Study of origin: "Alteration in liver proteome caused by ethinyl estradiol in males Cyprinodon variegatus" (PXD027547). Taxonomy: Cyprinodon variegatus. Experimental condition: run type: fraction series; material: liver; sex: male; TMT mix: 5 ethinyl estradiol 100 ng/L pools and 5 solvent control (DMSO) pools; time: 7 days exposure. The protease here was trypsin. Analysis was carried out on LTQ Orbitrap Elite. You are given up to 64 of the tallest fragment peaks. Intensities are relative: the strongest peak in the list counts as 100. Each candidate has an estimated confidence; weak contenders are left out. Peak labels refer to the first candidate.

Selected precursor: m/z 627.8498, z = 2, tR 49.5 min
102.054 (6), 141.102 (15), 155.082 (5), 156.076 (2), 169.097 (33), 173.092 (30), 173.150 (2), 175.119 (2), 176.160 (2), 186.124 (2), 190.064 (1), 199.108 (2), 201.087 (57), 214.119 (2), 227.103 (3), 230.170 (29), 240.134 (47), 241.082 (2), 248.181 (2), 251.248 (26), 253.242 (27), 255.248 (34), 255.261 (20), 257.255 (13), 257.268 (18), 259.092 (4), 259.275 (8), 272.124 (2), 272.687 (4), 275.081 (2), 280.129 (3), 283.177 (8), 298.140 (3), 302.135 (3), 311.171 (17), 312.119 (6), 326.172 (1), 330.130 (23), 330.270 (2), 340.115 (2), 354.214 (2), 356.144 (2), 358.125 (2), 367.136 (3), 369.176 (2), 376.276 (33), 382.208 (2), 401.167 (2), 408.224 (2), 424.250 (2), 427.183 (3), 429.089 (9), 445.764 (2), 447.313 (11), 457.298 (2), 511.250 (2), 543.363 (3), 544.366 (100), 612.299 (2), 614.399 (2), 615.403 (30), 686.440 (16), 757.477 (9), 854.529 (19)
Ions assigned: 102.054 = E immonium, 141.102 = internal AP-CO, 169.097 = internal AP, 173.092 = a2, 201.087 = b2, 214.119 = internal AAA, 230.170 = tag ion, 240.134 = internal APA, 241.082 = internal EE-H2O, 259.092 = internal EE, 280.129 = internal EAP-H2O, 298.140 = internal EAP, 302.135 = a3, 311.171 = internal APAA, 312.119 = b3-H2O, 330.130 = b3, 369.176 = internal EAPA, 376.276 = y1, 401.167 = b4, 408.224 = internal PAAAP, 427.183 = internal EEAP, 447.313 = y2, 544.366 = y3, 615.403 = y4, 686.440 = y5, 757.477 = y6, 854.529 = y7
Interpretation: AEEAPAAAPAK[+229.1629]
Reliability: 0.99
Competing matches: none
Mods: a TMT 6/10/11-plex tag on K11 | Calculated monoisotopic mass: 1253.6819 Da | Precursor mass error: +2.5 ppm | Share of listed intensity explained: 69% | Organism: Cyprinodon variegatus | Order taken from the database: A1-E2